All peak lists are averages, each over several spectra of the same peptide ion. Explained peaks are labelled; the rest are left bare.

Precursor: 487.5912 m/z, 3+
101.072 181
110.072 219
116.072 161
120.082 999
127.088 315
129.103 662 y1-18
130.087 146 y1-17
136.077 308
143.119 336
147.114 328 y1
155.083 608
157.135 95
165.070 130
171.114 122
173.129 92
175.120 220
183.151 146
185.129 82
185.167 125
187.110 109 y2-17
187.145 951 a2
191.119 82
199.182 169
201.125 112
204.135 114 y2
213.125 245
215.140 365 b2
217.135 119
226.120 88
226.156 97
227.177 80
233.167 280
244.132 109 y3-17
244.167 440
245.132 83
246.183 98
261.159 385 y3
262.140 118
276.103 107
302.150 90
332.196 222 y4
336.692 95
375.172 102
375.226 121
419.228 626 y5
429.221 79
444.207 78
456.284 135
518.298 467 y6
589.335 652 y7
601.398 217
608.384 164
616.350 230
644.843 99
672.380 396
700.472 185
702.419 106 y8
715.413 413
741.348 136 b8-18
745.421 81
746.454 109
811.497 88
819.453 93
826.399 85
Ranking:
1. TLVDDGGTLAVSAGGK	99%
Modified residues: none; Elemental formula: C61H105N17O24; Intensity explained: 37%; Bond coverage: 9 of 15

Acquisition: In terms of species, the sample is from Escherichia coli. The peptide ions were fragmented by HCD.